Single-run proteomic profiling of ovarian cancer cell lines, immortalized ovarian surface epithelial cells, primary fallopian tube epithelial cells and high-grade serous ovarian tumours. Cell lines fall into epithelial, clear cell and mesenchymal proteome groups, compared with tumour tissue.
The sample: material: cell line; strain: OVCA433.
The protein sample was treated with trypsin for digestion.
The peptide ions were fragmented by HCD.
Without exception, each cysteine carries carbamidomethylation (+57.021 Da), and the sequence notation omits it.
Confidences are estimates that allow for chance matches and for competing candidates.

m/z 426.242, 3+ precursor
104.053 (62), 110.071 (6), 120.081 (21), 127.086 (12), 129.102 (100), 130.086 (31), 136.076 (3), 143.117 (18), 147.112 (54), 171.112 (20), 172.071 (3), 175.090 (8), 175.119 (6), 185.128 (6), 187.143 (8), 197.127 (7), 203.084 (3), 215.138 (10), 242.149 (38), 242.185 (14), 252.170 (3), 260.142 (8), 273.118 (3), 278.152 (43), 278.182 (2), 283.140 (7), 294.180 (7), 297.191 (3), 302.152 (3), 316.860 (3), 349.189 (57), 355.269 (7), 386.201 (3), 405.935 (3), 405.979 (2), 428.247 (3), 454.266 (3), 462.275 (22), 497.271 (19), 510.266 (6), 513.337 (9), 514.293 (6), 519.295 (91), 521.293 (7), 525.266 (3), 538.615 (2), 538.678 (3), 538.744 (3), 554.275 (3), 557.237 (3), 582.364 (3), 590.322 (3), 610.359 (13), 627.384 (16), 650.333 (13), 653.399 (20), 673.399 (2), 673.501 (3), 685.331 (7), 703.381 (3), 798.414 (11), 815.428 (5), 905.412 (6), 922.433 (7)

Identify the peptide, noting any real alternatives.
- LKITGNMGLAMK | confident

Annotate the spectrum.
m/z 147.112: y1
m/z 278.152: y2
m/z 349.189: y3
m/z 462.275: y4
m/z 519.295: y5
m/z 650.333: y6
m/z 922.433: y9
m/z 242.185: b2
m/z 355.269: b3
m/z 513.337: b5
m/z 627.384: b6
m/z 129.102: y1-H2O
m/z 130.086: y1-NH3
m/z 260.142: y2-H2O
m/z 905.412: y9-NH3
m/z 610.359: b6-NH3
m/z 798.414: b8-NH3
m/z 143.117: internal GL-CO
m/z 171.112: internal GL
m/z 172.071: internal GN
m/z 175.090: internal AM-CO
m/z 185.128: internal LA
m/z 187.143: internal IT-CO
m/z 197.127: internal IT-H2O
m/z 203.084: internal AM
m/z 215.138: internal IT
m/z 242.149: internal GLA
m/z 273.118: internal TGN
m/z 302.152: internal MGL
m/z 386.201: internal ITGN
m/z 104.053: immonium M